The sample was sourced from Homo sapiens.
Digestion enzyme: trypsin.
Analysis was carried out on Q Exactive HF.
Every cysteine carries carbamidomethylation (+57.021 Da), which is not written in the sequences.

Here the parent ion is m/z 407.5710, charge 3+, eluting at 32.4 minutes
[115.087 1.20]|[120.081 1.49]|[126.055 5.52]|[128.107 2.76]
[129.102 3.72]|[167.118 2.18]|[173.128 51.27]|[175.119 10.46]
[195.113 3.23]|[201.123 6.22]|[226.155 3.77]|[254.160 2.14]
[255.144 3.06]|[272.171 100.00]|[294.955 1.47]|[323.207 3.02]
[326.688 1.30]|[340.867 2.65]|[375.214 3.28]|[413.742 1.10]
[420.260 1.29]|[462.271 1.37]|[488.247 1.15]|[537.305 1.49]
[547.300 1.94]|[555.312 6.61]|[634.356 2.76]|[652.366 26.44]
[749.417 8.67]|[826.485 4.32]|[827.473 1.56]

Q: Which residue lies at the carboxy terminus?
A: R, arginine.

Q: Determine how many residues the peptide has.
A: 11 amino acid residues.

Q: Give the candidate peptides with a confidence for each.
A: SLPPPKLTDPR - 0.99

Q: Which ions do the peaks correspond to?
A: y2 at 272.171, a2 at 173.128, int. PPKLTD at 652.366, y1 at 175.119, int. PKLTD at 555.312, b2 at 201.123, y7 at 826.485, int. PK at 226.155, int. PP at 195.113, y2-NH3 at 255.144, int. PPK at 323.207, y9+++ at 340.867, int. PP-CO at 167.118, y2-H2O at 254.160, y8++ at 462.271, int. PPPK at 420.260, y4 at 488.247, y7++ at 413.742